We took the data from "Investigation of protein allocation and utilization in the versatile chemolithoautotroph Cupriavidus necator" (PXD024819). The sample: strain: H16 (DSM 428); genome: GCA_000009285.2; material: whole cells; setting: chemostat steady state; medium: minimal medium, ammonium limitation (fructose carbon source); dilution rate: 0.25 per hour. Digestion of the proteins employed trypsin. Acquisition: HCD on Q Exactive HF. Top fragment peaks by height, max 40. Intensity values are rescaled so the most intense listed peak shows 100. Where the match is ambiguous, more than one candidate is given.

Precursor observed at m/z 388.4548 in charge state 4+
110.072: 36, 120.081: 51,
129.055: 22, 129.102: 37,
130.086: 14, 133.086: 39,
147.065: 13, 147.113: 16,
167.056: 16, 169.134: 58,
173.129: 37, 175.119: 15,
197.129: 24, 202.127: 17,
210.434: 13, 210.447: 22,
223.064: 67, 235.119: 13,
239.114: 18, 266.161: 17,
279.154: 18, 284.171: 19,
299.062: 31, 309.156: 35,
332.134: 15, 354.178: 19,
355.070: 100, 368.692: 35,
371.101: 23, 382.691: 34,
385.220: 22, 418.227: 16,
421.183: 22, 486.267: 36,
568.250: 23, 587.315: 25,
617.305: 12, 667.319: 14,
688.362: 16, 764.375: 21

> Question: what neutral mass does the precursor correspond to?
The calculation (m/z − 1.00728) × 4 returns 1549.790 Da.

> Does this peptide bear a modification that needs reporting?
Negative.

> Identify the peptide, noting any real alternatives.
PVPHADFVTTTTHK
Assignment confidence: 99%

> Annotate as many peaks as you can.
m/z 147.113: y1
m/z 284.171: y2
m/z 385.220: y3
m/z 486.267: y4
m/z 587.315: y5
m/z 688.362: y6
m/z 197.129: b2
m/z 617.305: b6
m/z 309.156: b6^2
m/z 764.375: b7
m/z 382.691: b7^2
m/z 129.102: y1-H2O
m/z 130.086: y1-NH3
m/z 266.161: y2-H2O
m/z 169.134: a2
m/z 235.119: int. PH
m/z 239.114: int. TH
m/z 421.183: int. PHAD
m/z 568.250: int. PHADF
m/z 667.319: int. PHADFV
m/z 110.072: imm. H
m/z 120.081: imm. F

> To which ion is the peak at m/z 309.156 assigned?
m/z 309.156 corresponds to b6^2, i.e. the first 6 residues (PVPHAD), charge 2+.

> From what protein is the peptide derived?
Serine hydroxymethyltransferase (glyA, Q0K7W0), residues 217 to 230.

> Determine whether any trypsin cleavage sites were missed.
None were missed.

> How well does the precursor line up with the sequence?
Error +0.8 ppm vs. calculated m/z 388.4545.